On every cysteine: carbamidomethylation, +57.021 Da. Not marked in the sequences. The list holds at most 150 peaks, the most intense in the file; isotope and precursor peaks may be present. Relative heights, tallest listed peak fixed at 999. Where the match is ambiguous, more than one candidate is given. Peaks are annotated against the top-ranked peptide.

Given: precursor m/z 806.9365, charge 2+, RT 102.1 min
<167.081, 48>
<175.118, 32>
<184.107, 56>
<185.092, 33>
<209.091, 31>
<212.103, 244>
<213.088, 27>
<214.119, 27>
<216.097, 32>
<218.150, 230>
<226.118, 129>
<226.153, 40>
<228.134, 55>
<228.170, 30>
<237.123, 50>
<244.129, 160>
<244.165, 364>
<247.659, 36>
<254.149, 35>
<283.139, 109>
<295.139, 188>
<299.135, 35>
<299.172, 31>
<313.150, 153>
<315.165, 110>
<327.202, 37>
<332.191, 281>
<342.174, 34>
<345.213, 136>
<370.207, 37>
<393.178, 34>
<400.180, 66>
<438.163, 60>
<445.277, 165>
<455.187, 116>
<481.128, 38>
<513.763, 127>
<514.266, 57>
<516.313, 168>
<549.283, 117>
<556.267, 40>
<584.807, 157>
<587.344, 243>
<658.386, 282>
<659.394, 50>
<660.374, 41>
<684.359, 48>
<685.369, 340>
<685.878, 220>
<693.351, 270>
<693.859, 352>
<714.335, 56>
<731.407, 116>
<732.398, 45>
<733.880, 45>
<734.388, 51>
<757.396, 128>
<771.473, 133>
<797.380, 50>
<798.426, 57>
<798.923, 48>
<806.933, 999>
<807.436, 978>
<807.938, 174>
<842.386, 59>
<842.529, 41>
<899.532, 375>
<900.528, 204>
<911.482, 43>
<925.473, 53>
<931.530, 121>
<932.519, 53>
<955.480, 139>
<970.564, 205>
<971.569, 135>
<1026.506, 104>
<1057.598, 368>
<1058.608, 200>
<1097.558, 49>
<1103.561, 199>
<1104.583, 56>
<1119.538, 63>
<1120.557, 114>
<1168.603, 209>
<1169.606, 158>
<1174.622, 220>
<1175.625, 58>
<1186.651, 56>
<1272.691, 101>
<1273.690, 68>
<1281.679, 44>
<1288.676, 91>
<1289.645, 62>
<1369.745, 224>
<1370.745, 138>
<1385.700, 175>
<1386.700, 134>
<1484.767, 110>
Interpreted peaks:
PS-H2O internal: 167.081
PS internal: 185.092
DP internal: 213.088
AAA internal: 214.119
SQ internal: 216.097
y2: 218.150
b2-H2O: 226.118
LN internal: 228.134
b2: 244.129
PSQ-H2O internal: 295.139
ALN internal: 299.172
PSQ internal: 313.150
y3-NH3: 315.165
AIAA internal: 327.202
y3: 332.191
AALN internal: 370.207
PSQS internal: 400.180
y4: 445.277
b11++: 513.763
b11++ 13C: 514.266
y5: 516.313
b12++: 549.283
b5: 556.267
b13++: 584.807
y6: 587.344
y7: 658.386
y7 13C: 659.394
y15++: 685.369
b7: 714.335
b16++: 733.880
b16++ 13C: 734.388
y8: 771.473
precursor-NH3++: 798.426
precursor-NH3++ 13C: 798.923
precursor++: 806.933
precursor++ 13C: 807.436
precursor++ 13C2: 807.938
b9: 842.386
y10: 899.532
y10 13C: 900.528
b10: 955.480
y11: 970.564
y11 13C: 971.569
b11: 1026.506
y12: 1057.598
y12 13C: 1058.608
b12: 1097.558
b13: 1168.603
b13 13C: 1169.606
y14: 1272.691
y14 13C: 1273.690
b14: 1281.679
y15: 1369.745
y15 13C: 1370.745
y16: 1484.767
Candidate: KDPSQSAGAIAAALNAK (99%)
Monoisotopic mass: 1611.8580 Da | Matched intensity: 67% | Bonds covered: 14 of 16 | Species: Pseudomonas aeruginosa | Residues whose order the peaks leave open: S4-Q5, G8-A9
Probable co-eluting peptide: VKPNAGDTVAAIMTPK/2 at m/z 806.94, with b2 228.170, y2 244.165, y3 345.213, y6 660.374, y7 731.407, y9 931.530, y14 1385.700

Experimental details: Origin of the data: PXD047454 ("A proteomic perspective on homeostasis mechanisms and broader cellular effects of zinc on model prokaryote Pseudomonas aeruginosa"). Organism: Pseudomonas aeruginosa PAO1. Recorded for this sample: material: cells; medium: M9 minimal medium; time: 16 h (mid-log phase). The sample was digested using trypsin. Acquisition was done on Q Exactive.